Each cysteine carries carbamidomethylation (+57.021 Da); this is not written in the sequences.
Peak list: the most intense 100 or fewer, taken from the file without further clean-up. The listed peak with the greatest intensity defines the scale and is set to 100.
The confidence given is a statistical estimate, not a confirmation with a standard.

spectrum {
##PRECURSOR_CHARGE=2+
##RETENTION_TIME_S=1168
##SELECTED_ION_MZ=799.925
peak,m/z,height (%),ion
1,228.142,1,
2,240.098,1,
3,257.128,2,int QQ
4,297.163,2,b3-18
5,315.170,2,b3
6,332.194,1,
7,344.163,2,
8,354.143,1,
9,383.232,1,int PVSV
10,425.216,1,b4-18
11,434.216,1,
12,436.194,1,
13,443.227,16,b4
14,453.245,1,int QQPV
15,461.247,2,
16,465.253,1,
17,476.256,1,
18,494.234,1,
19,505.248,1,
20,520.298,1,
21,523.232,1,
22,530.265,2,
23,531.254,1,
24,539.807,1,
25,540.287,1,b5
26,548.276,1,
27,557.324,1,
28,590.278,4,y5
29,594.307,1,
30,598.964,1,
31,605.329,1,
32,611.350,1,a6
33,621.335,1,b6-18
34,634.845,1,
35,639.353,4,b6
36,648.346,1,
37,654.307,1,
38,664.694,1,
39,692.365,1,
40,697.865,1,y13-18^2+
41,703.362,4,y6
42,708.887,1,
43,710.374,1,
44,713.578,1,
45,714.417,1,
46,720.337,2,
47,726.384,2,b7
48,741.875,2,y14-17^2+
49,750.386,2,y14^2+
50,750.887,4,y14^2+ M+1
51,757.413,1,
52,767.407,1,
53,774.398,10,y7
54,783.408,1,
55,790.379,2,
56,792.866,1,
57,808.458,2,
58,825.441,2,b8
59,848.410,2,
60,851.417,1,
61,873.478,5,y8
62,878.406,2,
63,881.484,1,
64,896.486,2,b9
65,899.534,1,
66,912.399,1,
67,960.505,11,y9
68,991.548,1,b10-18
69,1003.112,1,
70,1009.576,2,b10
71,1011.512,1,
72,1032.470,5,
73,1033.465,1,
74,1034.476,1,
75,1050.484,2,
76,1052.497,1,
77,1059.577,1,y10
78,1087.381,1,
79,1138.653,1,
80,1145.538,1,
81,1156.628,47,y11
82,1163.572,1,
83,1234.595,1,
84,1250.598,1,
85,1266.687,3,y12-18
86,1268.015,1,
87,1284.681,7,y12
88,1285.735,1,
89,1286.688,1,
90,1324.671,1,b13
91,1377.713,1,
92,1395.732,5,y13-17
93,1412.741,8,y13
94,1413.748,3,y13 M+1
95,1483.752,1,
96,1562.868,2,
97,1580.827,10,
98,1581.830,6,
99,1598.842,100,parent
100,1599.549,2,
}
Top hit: VSQQPVSVAIEADQK
Confidence: confident
Other contenders: -
Molecular formula: C68H115N19O25 | Calculated mass: 1597.8312 Da | Bond coverage: 11 of 14 | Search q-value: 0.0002 | Precursor neutral mass: 1597.835 Da | Termini: one end was not made by the enzyme | Residues the ladder does not order: E11-D13, Q14-K15

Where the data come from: Source organism: Phytophthora nicotianae. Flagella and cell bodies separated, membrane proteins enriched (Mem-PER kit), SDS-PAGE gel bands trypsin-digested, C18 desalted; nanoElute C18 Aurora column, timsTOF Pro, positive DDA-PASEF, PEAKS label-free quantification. Experimental condition: material: zoospore flagella membrane fraction; time: zoospore stage; medium: V8 liquid medium, then 2% water agar for 7 days, zoospores released in water; extract: membrane-enriched (Mem-PER), SDS-PAGE gel band in-gel tryptic digest. The protein sample was treated with trypsin for digestion. Mass spectrometer: timsTOF Pro.